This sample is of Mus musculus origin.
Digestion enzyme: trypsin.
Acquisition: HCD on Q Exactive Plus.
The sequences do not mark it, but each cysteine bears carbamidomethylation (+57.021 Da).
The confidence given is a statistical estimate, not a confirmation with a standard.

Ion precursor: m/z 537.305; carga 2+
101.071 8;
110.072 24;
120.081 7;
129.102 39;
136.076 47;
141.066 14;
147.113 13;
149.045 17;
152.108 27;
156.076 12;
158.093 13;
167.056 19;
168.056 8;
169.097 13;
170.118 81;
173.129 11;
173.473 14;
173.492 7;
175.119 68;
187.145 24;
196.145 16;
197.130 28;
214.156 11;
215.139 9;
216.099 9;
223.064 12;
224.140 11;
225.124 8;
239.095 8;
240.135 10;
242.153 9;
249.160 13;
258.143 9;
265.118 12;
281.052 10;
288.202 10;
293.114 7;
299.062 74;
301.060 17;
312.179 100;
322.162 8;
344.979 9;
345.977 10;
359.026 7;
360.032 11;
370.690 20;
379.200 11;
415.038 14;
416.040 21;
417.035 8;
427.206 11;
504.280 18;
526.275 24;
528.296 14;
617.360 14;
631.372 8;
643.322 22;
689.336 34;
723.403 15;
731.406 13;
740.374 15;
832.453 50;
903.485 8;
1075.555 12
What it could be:
1. QLTNLK(hib)DR - 90%
Formula: C45H80N14O16; Bond coverage: 5 of 7; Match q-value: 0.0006; Protein match: ERC protein 2 (Erc2, Q6PH08); Taxon: Mus musculus; Precursor neutral mass: 1072.595 Da
Fragment assignments:
101.071 8 <a_1>;
110.072 24 <?>;
120.081 7 <?>;
129.102 39 <?>;
136.076 47 <?>;
141.066 14 <?>;
147.113 13 <?>;
149.045 17 <?>;
152.108 27 <?>;
156.076 12 <?>;
158.093 13 <y_1-NH3>;
167.056 19 <?>;
168.056 8 <?>;
169.097 13 <?>;
170.118 81 <?>;
173.129 11 <?>;
173.473 14 <?>;
173.492 7 <?>;
175.119 68 <y_1>;
187.145 24 <?>;
196.145 16 <?>;
197.130 28 <?>;
214.156 11 <a_2>;
215.139 9 <?>;
216.099 9 <?>;
223.064 12 <?>;
224.140 11 <b_2-H2O>;
225.124 8 <b_2-NH3>;
239.095 8 <?>;
240.135 10 <?>;
242.153 9 <b_2>;
249.160 13 <?>;
258.143 9 <?>;
265.118 12 <?>;
281.052 10 <?>;
288.202 10 <?>;
293.114 7 <?>;
299.062 74 <?>;
301.060 17 <?>;
312.179 100 <?>;
322.162 8 <?>;
344.979 9 <?>;
345.977 10 <?>;
359.026 7 <?>;
360.032 11 <?>;
370.690 20 <?>;
379.200 11 <?>;
415.038 14 <?>;
416.040 21 <?>;
417.035 8 <?>;
427.206 11 <?>;
504.280 18 <y_3>;
526.275 24 <?>;
528.296 14 <precursor-H2O(2+)>;
617.360 14 <y_4>;
631.372 8 <?>;
643.322 22 <?>;
689.336 34 <?>;
723.403 15 <?>;
731.406 13 <y_5>;
740.374 15 <?>;
832.453 50 <y_6>;
903.485 8 <?>;
1075.555 12 <?>